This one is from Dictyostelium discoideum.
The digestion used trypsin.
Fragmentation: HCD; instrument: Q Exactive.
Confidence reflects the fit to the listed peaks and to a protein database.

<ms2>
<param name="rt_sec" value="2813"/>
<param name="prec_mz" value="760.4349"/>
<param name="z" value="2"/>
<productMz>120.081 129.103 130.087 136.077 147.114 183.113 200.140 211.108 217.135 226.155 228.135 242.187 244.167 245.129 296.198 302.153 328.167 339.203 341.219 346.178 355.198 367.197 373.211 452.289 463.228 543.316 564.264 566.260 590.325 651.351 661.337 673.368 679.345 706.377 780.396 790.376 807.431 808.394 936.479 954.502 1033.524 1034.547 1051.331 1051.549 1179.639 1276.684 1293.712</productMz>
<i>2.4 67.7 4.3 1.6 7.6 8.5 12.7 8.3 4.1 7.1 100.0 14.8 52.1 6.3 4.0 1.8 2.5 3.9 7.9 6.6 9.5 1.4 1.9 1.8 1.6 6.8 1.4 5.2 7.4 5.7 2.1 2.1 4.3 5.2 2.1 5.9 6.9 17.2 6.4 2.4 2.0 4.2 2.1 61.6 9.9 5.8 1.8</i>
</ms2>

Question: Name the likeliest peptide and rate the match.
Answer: LNIKPFTYGLEPK (near certain, 99%)

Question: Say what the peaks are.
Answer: F immonium (120.081), y1-H2O (129.103), y1-NH3 (130.087), Y immonium (136.077), y1 (147.114), a2 (200.140), b2-NH3 (211.108), internal-PF-CO (217.135), y2-H2O (226.155), b2 (228.135), internal-IK (242.187), y2 (244.167), internal-PF (245.129), internal-PFT-H2O (328.167), b3 (341.219), internal-PFT (346.178), y3-H2O (355.198), y3 (373.211), b4-NH3 (452.289), y5 (543.316), internal-PFTYG (566.260), y10²⁺ (590.325), internal-PFTYGL (679.345), y6 (706.377), y7 (807.431), y8-H2O (936.479), y8 (954.502), y9-H2O (1033.524), y9 (1051.549), y10 (1179.639), b11 (1276.684)